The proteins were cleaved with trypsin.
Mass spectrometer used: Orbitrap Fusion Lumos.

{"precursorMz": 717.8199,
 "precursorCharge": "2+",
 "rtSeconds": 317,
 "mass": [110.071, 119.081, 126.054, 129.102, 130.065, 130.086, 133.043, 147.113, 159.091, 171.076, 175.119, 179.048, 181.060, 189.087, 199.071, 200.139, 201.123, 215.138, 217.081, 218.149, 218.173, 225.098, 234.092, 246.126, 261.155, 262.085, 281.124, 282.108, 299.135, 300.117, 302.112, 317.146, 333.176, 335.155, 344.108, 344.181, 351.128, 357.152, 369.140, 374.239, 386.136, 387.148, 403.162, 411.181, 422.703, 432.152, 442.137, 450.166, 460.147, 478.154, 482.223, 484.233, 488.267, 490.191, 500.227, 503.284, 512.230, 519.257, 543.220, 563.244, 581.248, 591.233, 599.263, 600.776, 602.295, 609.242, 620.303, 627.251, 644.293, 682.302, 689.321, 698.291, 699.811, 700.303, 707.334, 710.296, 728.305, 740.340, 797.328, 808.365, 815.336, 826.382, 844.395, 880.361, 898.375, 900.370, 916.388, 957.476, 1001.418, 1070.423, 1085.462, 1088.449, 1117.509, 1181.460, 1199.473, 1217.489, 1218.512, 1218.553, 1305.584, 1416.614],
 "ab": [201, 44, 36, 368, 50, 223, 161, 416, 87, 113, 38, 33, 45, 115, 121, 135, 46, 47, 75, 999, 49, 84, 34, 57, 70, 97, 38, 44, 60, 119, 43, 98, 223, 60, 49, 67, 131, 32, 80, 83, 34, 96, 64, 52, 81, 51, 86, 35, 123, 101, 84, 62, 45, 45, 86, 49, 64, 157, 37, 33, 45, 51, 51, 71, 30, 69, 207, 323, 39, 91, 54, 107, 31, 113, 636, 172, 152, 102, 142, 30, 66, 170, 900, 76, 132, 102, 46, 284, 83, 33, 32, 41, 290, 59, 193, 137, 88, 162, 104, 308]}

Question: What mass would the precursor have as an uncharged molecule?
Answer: The calculation (m/z − 1.00728) × 2 returns 1433.625 Da.

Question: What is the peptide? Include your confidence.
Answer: ESTC(+57.02)IHSTWDAK
Confidence: 0.99

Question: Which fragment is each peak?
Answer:
  110.071 immonium H
  129.102 y1-H2O
  130.086 y1-NH3
  133.043 immonium C(cam)
  147.113 y1
  159.091 immonium W
  189.087 a2
  199.071 b2-H2O
  200.139 y2-H2O
  201.123 y2-NH3
  217.081 b2
  218.149 y2
  225.098 int(HS)
  234.092 int(TC(+57.02)-CO)
  262.085 int(TC(+57.02))
  300.117 b3-H2O
  302.112 int(WD)
  333.176 y3
  403.162 int(TWD)
  411.181 int(C(+57.02)IH)
  422.703 y7(2+)
  450.166 a4
  460.147 b4-H2O
  478.154 b4
  490.191 int(STWD)
  512.230 int(TC(+57.02)IH)
  519.257 y4
  600.776 y10-H2O(2+)
  602.295 y5-H2O
  609.242 b10(2+)
  620.303 y5
  644.293 y11-H2O(2+)
  689.321 y6-H2O
  700.303 a6
  707.334 y6
  710.296 b6-H2O
  728.305 b6
  797.328 b7-H2O
  815.336 b7
  826.382 y7-H2O
  844.395 y7
  898.375 b8-H2O
  916.388 b8
  957.476 y8
  1117.509 y9
  1199.473 b10-H2O
  1217.489 b10
  1218.553 y10
  1305.584 y11